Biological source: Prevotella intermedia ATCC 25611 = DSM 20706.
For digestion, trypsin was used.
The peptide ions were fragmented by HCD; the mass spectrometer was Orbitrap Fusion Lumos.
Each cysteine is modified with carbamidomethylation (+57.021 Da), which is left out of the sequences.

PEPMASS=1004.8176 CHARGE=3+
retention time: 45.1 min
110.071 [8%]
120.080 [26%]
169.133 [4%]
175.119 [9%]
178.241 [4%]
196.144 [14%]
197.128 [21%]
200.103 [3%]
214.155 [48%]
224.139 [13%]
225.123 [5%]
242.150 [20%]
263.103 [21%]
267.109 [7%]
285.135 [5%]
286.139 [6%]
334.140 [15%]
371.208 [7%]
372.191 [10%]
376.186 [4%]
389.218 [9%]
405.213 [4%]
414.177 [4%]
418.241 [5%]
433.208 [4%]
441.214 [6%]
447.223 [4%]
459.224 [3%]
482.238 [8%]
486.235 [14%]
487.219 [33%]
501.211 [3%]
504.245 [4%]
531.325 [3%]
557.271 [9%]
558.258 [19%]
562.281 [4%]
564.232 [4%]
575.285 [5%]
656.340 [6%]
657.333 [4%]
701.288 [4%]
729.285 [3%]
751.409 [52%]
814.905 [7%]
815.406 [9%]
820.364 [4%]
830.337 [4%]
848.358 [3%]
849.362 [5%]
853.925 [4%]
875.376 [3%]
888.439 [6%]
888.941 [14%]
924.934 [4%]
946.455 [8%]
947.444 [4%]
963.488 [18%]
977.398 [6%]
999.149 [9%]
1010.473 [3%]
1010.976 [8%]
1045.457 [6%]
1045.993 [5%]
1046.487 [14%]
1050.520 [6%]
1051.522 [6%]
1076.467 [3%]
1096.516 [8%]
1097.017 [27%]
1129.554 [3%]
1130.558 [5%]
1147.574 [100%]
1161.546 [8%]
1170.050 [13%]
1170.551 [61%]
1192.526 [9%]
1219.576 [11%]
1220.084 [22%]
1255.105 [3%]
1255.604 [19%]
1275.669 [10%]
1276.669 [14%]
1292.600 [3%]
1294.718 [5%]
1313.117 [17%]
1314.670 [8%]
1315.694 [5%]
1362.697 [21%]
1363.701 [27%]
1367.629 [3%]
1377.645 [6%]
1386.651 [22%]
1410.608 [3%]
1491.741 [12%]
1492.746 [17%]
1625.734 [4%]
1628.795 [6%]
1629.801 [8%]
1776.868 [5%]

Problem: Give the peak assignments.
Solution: imm H (110.071); imm F (120.080); y(1)+ (175.119); a(2)+ (214.155); b(2)-H2O+ (224.139); b(2)-NH3+ (225.123); b(2)+ (242.150); internal-FD (263.103); internal-HE (267.109); internal-FH (285.135); internal-DAV (286.139); internal-FDA (334.140); b(3)-H2O+ (371.208); b(3)-NH3+ (372.191); internal-LFD (376.186); b(3)+ (389.218); internal-FHE (414.177); y(4)+ (418.241); internal-FDAV (433.208); internal-LFDA (447.223); internal-HESK (482.238); b(4)-H2O+ (486.235); b(4)-NH3+ (487.219); internal-FHES (501.211); b(4)+ (504.245); y(5)+ (531.325); b(5)-H2O+ (557.271); b(5)-NH3+ (558.258); b(5)+ (575.285); b(6)-H2O+ (656.340); y(7)+ (751.409); y(15)++ (814.905); y(15)++ isotope (815.406); y(16)++ (888.439); y(9)-NH3+ (946.455); y(9)+ (963.488); prec-NH3+++ (999.149); y(18)++ (1010.473); y(18)++ isotope (1010.976); y(19)++ (1045.993); y(10)+ (1050.520); y(10)+ isotope (1051.522); y(20)++ (1096.516); y(11)-H2O+ (1129.554); y(11)+ (1147.574); y(21)-NH3++ (1161.546); y(21)++ (1170.050); y(22)++ (1219.576); y(22)++ isotope (1220.084); y(23)++ (1255.105); y(12)+ (1275.669); y(12)+ isotope (1276.669); y(13)+ (1362.697); y(13)+ isotope (1363.701); y(25)-NH3++ (1377.645); y(14)+ (1491.741); y(14)+ isotope (1492.746); y(15)+ (1628.795); y(15)+ isotope (1629.801)

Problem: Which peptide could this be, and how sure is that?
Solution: QLFDAVFTAEDFHESKPSPDGYLTAAR (99%)

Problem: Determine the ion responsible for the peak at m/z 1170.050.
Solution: m/z 1170.050 = y(21)++; the last 21 residues (FTAEDFHESKPSPDGYLTAAR), charge 2+.

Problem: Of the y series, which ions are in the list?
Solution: y1, y4, y5, y7, y9, y10, y11, y12, y13, y14, y15, y16, y18, y19, y20, y21, y22 and y23.